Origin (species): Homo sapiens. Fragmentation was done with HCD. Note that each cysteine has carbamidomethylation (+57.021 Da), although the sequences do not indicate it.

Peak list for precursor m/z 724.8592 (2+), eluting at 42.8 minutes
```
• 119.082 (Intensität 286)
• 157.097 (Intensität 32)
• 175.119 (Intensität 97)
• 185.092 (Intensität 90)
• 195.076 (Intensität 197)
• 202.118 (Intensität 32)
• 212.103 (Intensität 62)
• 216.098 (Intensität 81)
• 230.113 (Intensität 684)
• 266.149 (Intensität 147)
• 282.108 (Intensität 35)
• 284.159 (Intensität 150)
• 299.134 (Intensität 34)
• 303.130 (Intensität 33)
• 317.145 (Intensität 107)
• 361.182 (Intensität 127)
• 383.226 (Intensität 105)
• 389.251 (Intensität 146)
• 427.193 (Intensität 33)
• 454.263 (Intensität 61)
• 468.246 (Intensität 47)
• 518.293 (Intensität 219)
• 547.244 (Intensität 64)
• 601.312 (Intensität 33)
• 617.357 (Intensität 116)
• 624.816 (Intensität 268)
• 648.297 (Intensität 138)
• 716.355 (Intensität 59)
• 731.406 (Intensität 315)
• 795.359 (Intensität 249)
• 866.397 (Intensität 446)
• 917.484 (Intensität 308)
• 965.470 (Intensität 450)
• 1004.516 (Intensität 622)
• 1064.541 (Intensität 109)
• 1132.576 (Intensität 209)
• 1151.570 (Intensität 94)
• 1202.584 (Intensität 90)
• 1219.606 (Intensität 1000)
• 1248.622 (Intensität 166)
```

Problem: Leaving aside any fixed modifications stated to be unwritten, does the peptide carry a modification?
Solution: None to report.

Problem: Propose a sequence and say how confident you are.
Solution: TQSQSWNVETLR, 99%

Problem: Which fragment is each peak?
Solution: y1 at 175.119, a2 at 202.118, b2-H2O at 212.103, QS internal at 216.098, b2 at 230.113, b3-H2O at 299.134, SQS internal at 303.130, b3 at 317.145, y3 at 389.251, b4-H2O at 427.193, y4 at 518.293, y5 at 617.357, y6 at 731.406, y7 at 917.484, y8 at 1004.516, y9 at 1132.576, y10-NH3 at 1202.584, y10 at 1219.606

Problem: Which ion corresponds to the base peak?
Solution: The identity of the m/z 1219.606 peak is y10: the last 10 residues (SQSWNVETLR), charge 1+.